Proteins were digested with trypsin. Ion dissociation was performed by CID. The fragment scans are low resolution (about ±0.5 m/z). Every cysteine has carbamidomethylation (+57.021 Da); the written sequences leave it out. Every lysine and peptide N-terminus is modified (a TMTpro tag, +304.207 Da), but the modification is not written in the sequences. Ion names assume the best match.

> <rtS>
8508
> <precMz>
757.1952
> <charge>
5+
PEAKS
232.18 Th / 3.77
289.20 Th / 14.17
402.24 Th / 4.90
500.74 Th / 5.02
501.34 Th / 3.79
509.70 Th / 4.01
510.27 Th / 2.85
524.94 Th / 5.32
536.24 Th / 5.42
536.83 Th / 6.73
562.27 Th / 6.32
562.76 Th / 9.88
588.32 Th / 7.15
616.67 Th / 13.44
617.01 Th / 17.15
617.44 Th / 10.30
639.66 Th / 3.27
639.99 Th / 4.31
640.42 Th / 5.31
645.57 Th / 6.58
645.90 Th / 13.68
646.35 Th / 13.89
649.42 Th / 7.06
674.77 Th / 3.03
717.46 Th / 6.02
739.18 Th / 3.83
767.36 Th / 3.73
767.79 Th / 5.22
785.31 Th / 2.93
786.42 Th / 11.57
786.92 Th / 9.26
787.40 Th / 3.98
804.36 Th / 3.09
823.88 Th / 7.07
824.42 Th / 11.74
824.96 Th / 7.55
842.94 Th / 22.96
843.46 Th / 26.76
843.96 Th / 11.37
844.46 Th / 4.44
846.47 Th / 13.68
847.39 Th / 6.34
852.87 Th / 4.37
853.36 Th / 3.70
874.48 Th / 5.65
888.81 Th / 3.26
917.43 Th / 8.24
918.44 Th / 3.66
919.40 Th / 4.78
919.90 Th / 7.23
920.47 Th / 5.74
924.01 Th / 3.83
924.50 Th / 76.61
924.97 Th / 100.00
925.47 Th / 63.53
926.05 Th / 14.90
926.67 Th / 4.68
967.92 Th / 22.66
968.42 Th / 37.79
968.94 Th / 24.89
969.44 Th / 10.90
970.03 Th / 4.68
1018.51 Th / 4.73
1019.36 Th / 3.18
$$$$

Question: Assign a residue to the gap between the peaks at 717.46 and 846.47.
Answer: The observed gap, 129.01, agrees with the residue mass of glutamate (E), 129.04.

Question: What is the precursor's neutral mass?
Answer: 3780.940 Da [(m/z − 1.00728) × 5].

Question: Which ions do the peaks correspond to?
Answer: 232.18 [y2 +GR], 289.20 [y3 +G], 402.24 [y4 +L], 588.32 [y5 +W], 717.46 [y6 +E], 846.47 [y7 +E], 917.43 [y8 +A], 1018.51 [y9 +T], 968.42 [y19²⁺], 786.42 [b8²⁺], 843.46 [b9²⁺ +L], 924.97 [b10²⁺ +Y], 847.39 [y7 13C], 918.44 [y8 13C], 1019.36 [y9 13C]

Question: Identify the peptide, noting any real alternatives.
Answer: KSDLFQEDLYPPTAGPDPALTAEEWLGGR
Assignment confidence: 99%

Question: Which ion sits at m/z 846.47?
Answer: m/z 846.47 represents y7, namely the last 7 residues (EEWLGGR), charge 1+.

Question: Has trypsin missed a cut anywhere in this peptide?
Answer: Missed cleavage count: 1; located after K1.